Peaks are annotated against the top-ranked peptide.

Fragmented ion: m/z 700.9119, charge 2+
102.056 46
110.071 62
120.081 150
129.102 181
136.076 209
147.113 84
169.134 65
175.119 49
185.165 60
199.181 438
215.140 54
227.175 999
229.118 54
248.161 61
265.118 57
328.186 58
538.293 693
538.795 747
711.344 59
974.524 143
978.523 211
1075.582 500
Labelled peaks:
y1 147.113
y2 248.161
y9 978.523
y10 1075.582
y10++ 538.293
b2 227.175
y1-H2O 129.102
a2 199.181
Y immonium 136.076
y10++ 13C 538.795
Peptide: ILVPPNVYGTVTK - 0.90
Modified residues: none | Monoisotopic mass: 1399.8075 Da | Mass error: +1.2 ppm | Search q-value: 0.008 | Measured neutral mass: 1399.809 Da | Order taken from the database: P5-V11

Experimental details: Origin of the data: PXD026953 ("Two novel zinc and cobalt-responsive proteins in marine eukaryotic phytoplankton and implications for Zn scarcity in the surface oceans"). Log-phase biomass pooled from duplicate cultures; SDS/HEPES lysis, DTT/iodoacetamide, magnetic bead (SP3-like) cleanup, overnight trypsin digestion; reverse-phase LC-MS/MS on a Q Exactive, technical triplicate injections, spectral counting. Experimental condition: organism: Thalassiosira pseudonana; strain: CCMP1335; material: whole cells; treatment: zinc added (no cobalt); time: log phase; medium: EDTA-buffered trace metal seawater medium. The digest was prepared with trypsin. Acquisition instrument: Q Exactive.